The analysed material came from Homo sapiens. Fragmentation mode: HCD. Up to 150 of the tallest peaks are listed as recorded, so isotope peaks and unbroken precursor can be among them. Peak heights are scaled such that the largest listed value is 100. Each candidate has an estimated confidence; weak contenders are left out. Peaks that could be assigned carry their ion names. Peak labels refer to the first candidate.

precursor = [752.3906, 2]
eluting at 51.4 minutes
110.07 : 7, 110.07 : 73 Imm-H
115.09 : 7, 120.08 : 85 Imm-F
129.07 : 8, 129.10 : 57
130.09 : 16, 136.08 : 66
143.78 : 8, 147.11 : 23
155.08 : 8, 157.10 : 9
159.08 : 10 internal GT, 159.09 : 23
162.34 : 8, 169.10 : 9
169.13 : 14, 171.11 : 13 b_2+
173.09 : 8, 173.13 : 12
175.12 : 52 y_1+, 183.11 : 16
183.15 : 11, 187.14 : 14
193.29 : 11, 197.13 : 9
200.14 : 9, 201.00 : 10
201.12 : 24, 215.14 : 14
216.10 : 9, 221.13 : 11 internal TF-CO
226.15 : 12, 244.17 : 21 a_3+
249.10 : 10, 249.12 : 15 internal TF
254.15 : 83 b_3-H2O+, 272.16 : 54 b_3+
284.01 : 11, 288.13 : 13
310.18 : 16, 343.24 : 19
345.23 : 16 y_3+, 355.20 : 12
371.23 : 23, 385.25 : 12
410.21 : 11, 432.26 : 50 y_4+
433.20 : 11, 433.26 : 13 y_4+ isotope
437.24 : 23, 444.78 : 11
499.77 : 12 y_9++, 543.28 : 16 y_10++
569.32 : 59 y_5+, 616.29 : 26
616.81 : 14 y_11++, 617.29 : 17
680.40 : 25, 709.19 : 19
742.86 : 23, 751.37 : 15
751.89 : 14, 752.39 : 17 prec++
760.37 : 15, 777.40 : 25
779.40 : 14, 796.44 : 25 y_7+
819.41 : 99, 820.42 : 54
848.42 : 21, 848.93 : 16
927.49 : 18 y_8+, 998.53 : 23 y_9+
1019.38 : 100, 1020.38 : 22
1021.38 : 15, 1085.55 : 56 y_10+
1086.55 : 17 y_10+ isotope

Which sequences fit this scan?
#1 IGTFSAMNLHSGLR (99%)

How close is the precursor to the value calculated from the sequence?
m/z calculated: 752.3905. Resulting error: +0.2 ppm.

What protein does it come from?
Nuclear protein AMMECR1 (AMMECR1, Q9Y4X0), residues 176 to 189; number of other genes with the same peptide: 1.

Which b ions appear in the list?
b2 and b3.